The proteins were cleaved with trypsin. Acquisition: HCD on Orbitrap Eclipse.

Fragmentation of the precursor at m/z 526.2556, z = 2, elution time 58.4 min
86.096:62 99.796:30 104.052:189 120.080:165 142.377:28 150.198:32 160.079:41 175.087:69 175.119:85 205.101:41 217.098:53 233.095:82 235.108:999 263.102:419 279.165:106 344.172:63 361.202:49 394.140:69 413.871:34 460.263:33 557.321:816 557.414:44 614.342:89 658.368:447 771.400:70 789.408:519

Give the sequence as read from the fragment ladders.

The precursor ion (m/z 526.2556, charge 2+) has a neutral mass of 1050.497 Da.

Here is the y series, read from the C-terminus and starting from water plus a proton (19.018):
y1 175.119: +156.101 = R
y2 361.202: +186.083 = W
y3 460.263: +99.061 = V
y4 557.321: +97.058 = P
y5 658.368: +101.047 = T
y6 789.408: +131.040 = M
Final y -> MH+: 262.10 = a gap that could be D + F, or M + M

In the b series, reading runs from the N-terminus and begins at a proton (1.007):
b2 263.102: +262.095 = a gap that could be D + F, or M + M
b3 394.140: +131.038 = M

Reading, N- to C-terminus: [262.095 Da]MTPVWR (unresolved stretches are given as masses).

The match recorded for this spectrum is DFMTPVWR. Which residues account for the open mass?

DF accounts for the 262.095 gap (calc. 262.095).
The peptide's calculated mass is 1050.496 Da.

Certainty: almost certain, 99%
Marked peaks: 235.11 (a2), 557.32 (y4), 789.41 (y6), 658.37 (y5), 263.10 (b2), 104.05 (immonium M), 120.08 (immonium F), 279.17 (y4^2), 175.12 (y1), 233.10 (internal MT), 771.40 (y6-H2O), 394.14 (b3), 344.17 (y2-NH3), 361.20 (y2), 205.10 (internal MT-CO), 460.26 (y3)